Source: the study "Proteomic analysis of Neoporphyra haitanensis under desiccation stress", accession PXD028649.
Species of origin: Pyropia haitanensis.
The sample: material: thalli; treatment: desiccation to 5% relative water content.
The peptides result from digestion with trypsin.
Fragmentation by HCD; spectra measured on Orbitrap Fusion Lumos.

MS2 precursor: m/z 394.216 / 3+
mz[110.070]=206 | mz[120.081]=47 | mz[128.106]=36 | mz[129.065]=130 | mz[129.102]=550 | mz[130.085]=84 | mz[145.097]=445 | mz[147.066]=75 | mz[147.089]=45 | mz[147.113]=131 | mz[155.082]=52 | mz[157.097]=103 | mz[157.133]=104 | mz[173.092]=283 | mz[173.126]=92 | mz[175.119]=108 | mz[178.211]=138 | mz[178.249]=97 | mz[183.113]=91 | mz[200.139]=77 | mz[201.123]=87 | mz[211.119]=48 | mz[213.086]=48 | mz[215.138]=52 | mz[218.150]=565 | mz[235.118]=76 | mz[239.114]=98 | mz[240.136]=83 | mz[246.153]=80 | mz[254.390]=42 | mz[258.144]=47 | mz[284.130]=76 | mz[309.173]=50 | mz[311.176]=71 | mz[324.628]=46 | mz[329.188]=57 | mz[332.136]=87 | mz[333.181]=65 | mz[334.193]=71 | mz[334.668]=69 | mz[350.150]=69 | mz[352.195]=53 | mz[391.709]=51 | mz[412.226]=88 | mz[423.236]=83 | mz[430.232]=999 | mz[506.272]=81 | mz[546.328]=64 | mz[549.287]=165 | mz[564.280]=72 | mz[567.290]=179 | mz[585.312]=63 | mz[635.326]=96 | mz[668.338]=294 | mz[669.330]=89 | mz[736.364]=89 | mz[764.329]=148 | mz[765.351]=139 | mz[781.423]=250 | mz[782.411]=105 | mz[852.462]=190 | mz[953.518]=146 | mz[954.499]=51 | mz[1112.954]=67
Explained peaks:
147.113,y1 +K
218.150,y2 +A
333.181,y3 +D
430.232,y4 +P
567.290,y5 +H
668.338,y6 +T
334.668,y6++
781.423,y7 +L
852.462,y8 +A
953.518,y9 +T
129.065,b2 +AG
329.188,b4 +VT
129.102,y1-H2O
130.085,y1-NH3
201.123,y2-NH3
412.226,y4-H2O
549.287,y5-H2O
311.176,b4-H2O
200.139,a3
145.097,TA-CO internal
155.082,TA-H2O internal
157.097,GV internal
173.092,TA internal
211.119,TH-CO internal
213.086,PD internal
215.138,LT internal
235.118,HP internal
239.114,TH internal
240.136,GVT-H2O internal
258.144,GVT internal
350.150,HPD internal
423.236,ALTH internal
110.070,immonium H
Interpretation: AGVTALTHPDAK
Confidence: 99%
PTMs: none; Elemental formula: C51H85N15O17; Theoretical neutral mass: 1179.6248 Da; Matched intensity: 71%; Bond coverage: 10 of 11; From protein: Uncharacterized protein (I4F81_008494, A0ACC3C7D0); Location: 297-308; Order not shown by the fragments: A1-G2